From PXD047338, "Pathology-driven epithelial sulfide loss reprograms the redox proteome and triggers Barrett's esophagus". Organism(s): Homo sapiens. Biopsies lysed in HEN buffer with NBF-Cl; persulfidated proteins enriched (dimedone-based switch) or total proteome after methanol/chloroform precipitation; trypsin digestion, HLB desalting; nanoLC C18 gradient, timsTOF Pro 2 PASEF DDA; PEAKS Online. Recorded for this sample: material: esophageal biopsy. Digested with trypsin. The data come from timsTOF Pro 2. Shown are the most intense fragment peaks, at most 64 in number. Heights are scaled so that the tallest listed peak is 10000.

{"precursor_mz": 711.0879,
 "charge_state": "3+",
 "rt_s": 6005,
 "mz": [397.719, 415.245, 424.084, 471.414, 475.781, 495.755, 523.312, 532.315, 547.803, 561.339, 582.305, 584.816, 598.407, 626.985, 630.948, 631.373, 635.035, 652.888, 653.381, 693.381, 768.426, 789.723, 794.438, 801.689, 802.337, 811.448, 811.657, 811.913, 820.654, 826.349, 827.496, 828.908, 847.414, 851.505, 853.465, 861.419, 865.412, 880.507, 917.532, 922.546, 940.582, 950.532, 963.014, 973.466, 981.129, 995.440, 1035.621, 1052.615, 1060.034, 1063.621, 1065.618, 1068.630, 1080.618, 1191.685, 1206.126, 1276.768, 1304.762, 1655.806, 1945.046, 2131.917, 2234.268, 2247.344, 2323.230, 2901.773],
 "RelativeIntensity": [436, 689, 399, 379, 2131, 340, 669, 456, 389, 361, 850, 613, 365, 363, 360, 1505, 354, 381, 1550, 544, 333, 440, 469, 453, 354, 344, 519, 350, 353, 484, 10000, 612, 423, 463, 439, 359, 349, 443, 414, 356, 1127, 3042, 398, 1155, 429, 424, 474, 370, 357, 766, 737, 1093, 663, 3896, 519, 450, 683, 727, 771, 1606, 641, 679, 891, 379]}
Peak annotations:
827.496	y8
1191.685	b12
950.532	b10
475.781	b10++
631.373	y6
940.582	y9
1068.630	y10
1063.621	b11
1304.762	b13
523.312	b11-H2O++
1035.621	a11
532.315	b11++
1276.768	a13
652.888	b13++
922.546	a10
Putative peptide: LSTRPVGPAALQLPVALNSVK
Est. probability: 0.90
Modified residues: none; Elemental formula: C96H167N27O27; Share of listed intensity explained: 51%; Cleavages seen: 5 of 20; Organism: Homo sapiens; Measured neutral mass: 2130.242 Da; Termini: one end was not made by the enzyme